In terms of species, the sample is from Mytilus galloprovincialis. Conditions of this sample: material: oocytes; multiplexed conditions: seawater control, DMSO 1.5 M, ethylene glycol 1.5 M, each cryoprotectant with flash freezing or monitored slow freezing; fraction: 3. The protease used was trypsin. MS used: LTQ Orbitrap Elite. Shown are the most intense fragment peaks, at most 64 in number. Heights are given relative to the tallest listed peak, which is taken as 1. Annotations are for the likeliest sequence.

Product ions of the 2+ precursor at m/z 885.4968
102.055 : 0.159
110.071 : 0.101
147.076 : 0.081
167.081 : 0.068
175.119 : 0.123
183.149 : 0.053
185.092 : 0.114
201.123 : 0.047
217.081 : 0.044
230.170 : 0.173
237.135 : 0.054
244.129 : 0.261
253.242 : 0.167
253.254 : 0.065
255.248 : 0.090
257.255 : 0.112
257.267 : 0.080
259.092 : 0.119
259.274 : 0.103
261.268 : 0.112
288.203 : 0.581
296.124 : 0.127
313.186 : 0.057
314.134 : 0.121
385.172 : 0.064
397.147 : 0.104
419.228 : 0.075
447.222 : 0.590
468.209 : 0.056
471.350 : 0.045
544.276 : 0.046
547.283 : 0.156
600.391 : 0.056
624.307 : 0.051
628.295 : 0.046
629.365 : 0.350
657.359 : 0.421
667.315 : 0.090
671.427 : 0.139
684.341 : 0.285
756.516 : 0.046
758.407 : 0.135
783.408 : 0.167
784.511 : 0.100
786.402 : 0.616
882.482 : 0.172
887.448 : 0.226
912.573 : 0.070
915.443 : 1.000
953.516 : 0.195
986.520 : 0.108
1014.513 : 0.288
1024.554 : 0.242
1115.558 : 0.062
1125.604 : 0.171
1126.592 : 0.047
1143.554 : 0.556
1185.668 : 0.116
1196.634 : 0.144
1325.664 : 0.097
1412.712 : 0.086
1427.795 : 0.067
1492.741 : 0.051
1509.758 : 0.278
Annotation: 147.08 -> y1 +Q, 244.13 -> y2 +P, 1412.71 -> y13, 471.35 -> b2 +K(tmt)L, 600.39 -> b3 +E, 671.43 -> b4 +A, 784.51 -> b5 +L, 912.57 -> b6 +Q, 1185.67 -> b9 +TGD, 1427.80 -> b11 +LE, 756.52 -> a5, 102.06 -> immonium E, 230.17 -> intact tag
Possible sequences:
1) K(tmt)LEALQTGDLEVPQ	0.90
Chemical formula: C75[13C]4H133N18[15N]O26
Theoretical neutral mass: 1768.9774 Da
Precursor mass error: +0.9 ppm
Matched intensity: 13%
Bond coverage: 10 of 13
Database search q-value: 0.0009
Observed mass: 1768.979 Da
Order taken from the database: T7-D9, L10-E11